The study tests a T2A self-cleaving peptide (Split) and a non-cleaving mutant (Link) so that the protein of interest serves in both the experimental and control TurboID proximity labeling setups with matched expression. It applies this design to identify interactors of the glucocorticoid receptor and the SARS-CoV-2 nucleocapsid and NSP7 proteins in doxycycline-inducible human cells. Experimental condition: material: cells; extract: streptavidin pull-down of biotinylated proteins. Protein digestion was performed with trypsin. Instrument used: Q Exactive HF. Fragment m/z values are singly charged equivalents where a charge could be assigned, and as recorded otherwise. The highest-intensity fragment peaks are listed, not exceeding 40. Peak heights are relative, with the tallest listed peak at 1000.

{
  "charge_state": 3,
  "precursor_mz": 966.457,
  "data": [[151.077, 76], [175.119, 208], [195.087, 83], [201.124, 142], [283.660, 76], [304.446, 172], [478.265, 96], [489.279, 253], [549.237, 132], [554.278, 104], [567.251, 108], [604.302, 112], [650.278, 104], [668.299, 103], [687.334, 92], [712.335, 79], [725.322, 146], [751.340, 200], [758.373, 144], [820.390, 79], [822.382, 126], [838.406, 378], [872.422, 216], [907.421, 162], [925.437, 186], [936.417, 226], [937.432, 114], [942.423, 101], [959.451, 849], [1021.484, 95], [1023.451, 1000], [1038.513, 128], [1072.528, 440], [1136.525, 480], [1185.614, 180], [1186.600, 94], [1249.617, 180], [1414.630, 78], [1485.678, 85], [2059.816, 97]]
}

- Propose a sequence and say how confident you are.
  1) GHADSVTGLSLSSEGSYLLSNAM[Oxidation]DNTVR 99%

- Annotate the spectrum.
  m/z 1023.451: y9
m/z 959.451: y9-CH4SO
m/z 1136.525: y10
m/z 838.406: b9
m/z 489.279: y4
m/z 936.417: y8
m/z 872.422: b18-H2O++
m/z 175.119: y1
m/z 751.340: y6
m/z 925.437: b10
m/z 1249.617: y11
m/z 1185.614: y11-CH4SO
m/z 907.421: b10-H2O
m/z 725.322: b8
m/z 758.373: y7-CH4SO
m/z 201.124: VT internal
m/z 549.237: b6-H2O
m/z 1038.513: b11
m/z 822.382: y7
m/z 604.302: y5
m/z 567.251: b6
m/z 554.278: b12-H2O++
m/z 668.299: b7
m/z 1021.484: y19-H2O++
m/z 1485.678: b16
m/z 195.087: b2
m/z 820.390: b9-H2O

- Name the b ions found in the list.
  b2, b6, b7, b8, b9, b10, b11 and b16.

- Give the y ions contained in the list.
  y1, y4, y5, y6, y7, y8, y9, y10 and y11.